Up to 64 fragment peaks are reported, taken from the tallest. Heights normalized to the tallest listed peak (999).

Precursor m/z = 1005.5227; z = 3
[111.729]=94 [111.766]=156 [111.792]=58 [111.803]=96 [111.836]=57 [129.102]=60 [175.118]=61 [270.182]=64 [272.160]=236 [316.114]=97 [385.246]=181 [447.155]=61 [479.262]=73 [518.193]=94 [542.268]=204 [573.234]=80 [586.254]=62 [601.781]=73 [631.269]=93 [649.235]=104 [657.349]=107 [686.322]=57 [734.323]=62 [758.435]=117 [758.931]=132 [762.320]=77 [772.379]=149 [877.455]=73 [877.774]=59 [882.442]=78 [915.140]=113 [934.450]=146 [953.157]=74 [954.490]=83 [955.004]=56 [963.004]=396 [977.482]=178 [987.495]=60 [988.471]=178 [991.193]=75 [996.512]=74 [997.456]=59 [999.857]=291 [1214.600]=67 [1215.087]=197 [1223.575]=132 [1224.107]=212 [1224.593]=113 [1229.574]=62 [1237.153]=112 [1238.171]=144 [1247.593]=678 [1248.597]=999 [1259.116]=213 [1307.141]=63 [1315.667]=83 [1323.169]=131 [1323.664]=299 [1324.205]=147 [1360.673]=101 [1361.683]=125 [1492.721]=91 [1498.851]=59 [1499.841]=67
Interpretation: SAILLAGMFADGTTTVRQPAVTRDHTER (prob. 0.90)
Mods: none; Chemical formula: C128H212N40O42S; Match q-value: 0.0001; Order taken from the database: S1-I3, A6-D11, G12-D24, H25-E27
Peak annotations:
175.118: y1
542.268: y4
963.004: y17(2+)
1259.116: y23(2+)
1315.667: y24(2+)
915.140: y25(3+)
272.160: b3
385.246: b4
1237.153: b24(2+)
954.490: y17-NH3(2+)
1214.600: y22-H2O(2+)
1215.087: y22-NH3(2+)
1307.141: y24-NH3(2+)
999.857: prec-NH3(3+)

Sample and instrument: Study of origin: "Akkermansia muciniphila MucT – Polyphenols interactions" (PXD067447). The sample was taken from Akkermansia muciniphila ATCC BAA-835. Sample details: strain: MucT (ATCC BAA-835); material: cells; medium: basal medium; treatment: vehicle control; time: 12 h. Digestion protease: trypsin. Setup: Orbitrap Exploris 480, HCD.